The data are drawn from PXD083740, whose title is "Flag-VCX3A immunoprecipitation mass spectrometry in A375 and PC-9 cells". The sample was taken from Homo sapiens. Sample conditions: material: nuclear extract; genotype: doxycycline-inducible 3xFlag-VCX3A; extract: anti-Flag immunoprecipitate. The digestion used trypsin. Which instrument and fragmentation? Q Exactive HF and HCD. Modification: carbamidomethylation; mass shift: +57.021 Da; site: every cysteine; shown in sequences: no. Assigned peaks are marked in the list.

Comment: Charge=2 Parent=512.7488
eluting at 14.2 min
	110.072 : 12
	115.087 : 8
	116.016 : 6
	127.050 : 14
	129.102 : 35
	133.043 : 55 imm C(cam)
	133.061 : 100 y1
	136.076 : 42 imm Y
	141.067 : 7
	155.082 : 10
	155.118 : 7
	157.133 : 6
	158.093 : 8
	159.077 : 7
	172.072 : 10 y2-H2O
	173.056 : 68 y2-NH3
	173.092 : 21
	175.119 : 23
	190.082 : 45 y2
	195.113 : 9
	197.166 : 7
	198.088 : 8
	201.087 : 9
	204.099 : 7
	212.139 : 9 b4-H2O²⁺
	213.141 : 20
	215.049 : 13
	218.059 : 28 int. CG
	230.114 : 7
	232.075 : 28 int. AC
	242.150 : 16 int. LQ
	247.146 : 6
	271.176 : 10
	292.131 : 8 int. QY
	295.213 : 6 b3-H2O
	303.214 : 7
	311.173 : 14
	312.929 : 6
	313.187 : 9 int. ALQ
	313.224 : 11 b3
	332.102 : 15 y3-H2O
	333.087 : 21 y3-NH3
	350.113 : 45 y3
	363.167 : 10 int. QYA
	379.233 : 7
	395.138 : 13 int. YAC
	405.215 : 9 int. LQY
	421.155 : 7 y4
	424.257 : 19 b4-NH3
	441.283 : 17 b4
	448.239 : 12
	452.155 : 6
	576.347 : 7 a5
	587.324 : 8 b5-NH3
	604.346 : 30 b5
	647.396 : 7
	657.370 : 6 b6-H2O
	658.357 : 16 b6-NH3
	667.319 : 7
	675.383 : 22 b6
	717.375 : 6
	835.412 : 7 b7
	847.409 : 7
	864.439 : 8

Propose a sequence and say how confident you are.
KALQYACGN, probability 0.99

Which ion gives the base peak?
At m/z 133.061: y1, corresponding to the last residue (N), charge 1+.

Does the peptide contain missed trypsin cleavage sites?
1, after K1.

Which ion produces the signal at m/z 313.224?
The signal at m/z 313.224 is annotated b3: the first 3 residues (KAL), charge 1+.

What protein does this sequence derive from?
Structural maintenance of chromosomes protein 1A (SMC1A, Q14683), residues 607 to 615.